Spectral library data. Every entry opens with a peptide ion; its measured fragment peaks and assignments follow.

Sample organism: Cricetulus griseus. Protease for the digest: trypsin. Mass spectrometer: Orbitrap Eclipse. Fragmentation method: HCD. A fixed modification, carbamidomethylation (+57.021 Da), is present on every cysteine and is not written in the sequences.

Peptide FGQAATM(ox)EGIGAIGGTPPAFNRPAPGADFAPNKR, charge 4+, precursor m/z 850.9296
170.092:1.5
171.113:2.0 <internal-GI>
175.119:8.0 <y(1)>
181.629:1.8
216.098:2.5 <internal-GGT>
228.134:1.9 <internal-GIG>
242.150:1.7 <internal-IGA>
285.156:4.1
299.172:1.6 <internal-GIGA>
311.172:2.0
329.183:1.7 <internal-IGGT>
333.156:6.4 <b(3)>
384.225:1.3
404.194:4.0 <b(4)>
430.209:1.8 <internal-PAFN>
439.231:1.3
455.193:2.1
458.205:1.4 <b(5)-NH3>
475.231:4.9 <b(5)>
497.738:2.1
511.736:2.2
514.311:3.1 <y(4)>
520.245:1.3
536.782:1.8 <y(10)^2+>
540.247:11.1
558.269:1.7 <b(6)-H2O>
575.766:5.9
596.300:1.7
605.262:1.5
609.322:7.8 <y(17)^3+>
636.332:1.4
641.673:72.0 <y(18)^3+>
641.960:1.3
659.880:2.7
663.281:2.2
667.275:1.8
667.388:1.6
675.690:1.9
676.298:1.8
688.693:1.7
690.316:1.7
705.300:1.5 <b(7)-H2O>
707.700:1.8
708.879:2.0
723.315:1.8 <b(7)>
729.839:1.7
732.417:10.4 <y(6)>
745.394:2.2
747.337:1.6
755.899:1.4 <y(14)^2+>
756.399:2.0 <y(14)^2+ iso1>
788.082:2.1
829.433:3.6 <y(15)^2+>
841.917:1.7
842.173:1.3
842.419:2.9
846.419:1.4 <precursor-H2O^4+>
846.677:1.6 <precursor-NH3^4+>
864.953:4.2 <y(16)^2+>
891.371:2.0 <b(9)-H2O>
904.965:1.4 <y(17)-NH3^2+>
909.381:7.0 <b(9)>
913.479:33.3 <y(17)^2+>
953.001:1.4 <y(18)-H2O^2+>
953.497:5.9 <y(18)-NH3^2+>
956.519:5.3
962.006:100.0 <y(18)^2+>
994.482:2.5
1004.459:3.5 <b(10)-H2O>
1012.530:6.5 <y(19)^2+>
1022.466:7.3 <b(10)>
1032.034:1.5 <y(20)-H2O^2+>
1032.535:4.1 <y(20)-NH3^2+>
1035.597:2.5
1041.041:15.6 <y(20)^2+>
1047.540:2.3
1060.547:11.7 <y(21)-H2O^2+>
1069.552:56.1 <y(21)^2+>
1079.487:9.4 <b(11)>
1086.525:2.0 <b(12)-CH4SO>
1105.519:1.4
1105.602:1.3
1117.091:2.2 <y(22)-H2O^2+>
1117.588:3.3 <y(22)-NH3^2+>
1126.094:9.1 <y(22)^2+>
1132.514:6.0 <b(12)-H2O>
1150.524:19.4 <b(12)>
1161.613:1.9 <y(23)^2+>
1181.118:4.2 <y(24)-H2O^2+>
1190.124:5.8 <y(24)^2+>
1190.625:9.8 <y(24)^2+ iso1>
1191.608:5.0
1240.646:2.6 <y(12)>
1245.599:1.5 <b(13)-H2O>
1263.610:3.8 <b(13)>
1318.753:7.6
1406.686:2.2
1460.692:2.8 <b(16)-H2O>
1478.699:2.5 <b(16)>
1748.894:1.4
Chance of being right: 99%